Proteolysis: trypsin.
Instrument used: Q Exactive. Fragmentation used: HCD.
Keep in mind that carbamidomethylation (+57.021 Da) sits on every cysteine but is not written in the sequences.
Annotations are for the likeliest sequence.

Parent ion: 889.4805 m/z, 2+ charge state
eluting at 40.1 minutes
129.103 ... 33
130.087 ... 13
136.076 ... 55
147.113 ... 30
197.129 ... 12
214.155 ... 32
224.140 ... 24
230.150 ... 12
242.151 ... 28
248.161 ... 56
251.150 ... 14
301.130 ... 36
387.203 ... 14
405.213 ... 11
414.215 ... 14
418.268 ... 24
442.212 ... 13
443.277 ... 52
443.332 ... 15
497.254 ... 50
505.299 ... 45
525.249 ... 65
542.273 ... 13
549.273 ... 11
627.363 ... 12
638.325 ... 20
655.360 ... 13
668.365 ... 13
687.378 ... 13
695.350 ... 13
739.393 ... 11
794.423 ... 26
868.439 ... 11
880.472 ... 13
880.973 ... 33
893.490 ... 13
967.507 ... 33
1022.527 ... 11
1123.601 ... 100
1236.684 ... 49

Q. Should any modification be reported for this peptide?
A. The answer is no.

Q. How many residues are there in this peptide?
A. It has 16 residues.

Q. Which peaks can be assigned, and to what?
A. 147.113: y1 +K | 248.161: y2 +T | 418.268: y4 +GL | 505.299: y5 +S | 668.365: y6 +Y | 739.393: y7 +A | 868.439: y8 +E | 967.507: y9 +V | 1123.601: y11 +GV | 1236.684: y12 +L | 687.378: y13^2+ +H | 242.151: b2 +QL | 405.213: b3 +Y | 542.273: b4 +H | 655.360: b5 +L | 129.103: y1-H2O | 130.087: y1-NH3 | 230.150: y2-H2O | 224.140: b2-H2O | 387.203: b3-H2O | 525.249: b4-NH3 | 638.325: b5-NH3 | 695.350: b6-NH3 | 794.423: b7-NH3 | 893.490: b8-NH3 | 1022.527: b9-NH3 | 214.155: a2 | 627.363: a5 | 880.472: p-H2O^2+ | 880.973: p-NH3^2+ | 251.150: internal HL | 301.130: internal YH | 414.215: internal LYH | 136.076: Imm-Y

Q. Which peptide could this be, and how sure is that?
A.
* QLYHLGVVEAYSGLTK - 99%

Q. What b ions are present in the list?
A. b2, b3, b4 and b5.

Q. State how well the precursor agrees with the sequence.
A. +3.0 ppm, based on a calculated m/z of 889.4778.